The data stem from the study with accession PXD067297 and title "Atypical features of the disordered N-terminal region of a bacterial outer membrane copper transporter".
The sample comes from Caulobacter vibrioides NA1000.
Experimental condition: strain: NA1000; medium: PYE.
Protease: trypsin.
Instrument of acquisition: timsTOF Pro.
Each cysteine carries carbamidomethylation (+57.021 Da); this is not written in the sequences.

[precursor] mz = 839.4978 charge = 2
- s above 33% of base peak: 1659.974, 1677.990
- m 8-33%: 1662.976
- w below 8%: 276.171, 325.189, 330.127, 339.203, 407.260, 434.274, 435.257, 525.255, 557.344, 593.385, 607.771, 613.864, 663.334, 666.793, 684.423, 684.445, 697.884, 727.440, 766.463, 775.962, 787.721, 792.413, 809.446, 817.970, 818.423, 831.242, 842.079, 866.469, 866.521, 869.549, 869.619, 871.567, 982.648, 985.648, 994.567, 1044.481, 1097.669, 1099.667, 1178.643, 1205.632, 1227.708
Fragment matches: 684.445 [y(6)], 982.648 [y(9) +LGK], 1097.669 [y(10) +D], 613.864 [y(11)²⁺ +E], 339.203 [b(3) +QPL], 809.446 [b(7)], 866.469 [b(8) +G], 994.567 [b(9) +K], 766.463 [y(14)-H2O²⁺], 434.274 [b(4)-H2O], 792.413 [b(7)-NH3]
Call: QPLIEDLGKPLTVVR - probable, 90%
PTMs: none
Matched intensity: 9%
Cleavages seen: 7 of 14
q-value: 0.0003
Protein match: Lysine--tRNA ligase (lysS, B8GXH3)
Taxon: Caulobacter vibrioides
Precursor neutral mass: 1676.981 Da
Stretches of unproven order: Q1-L3, P10-R15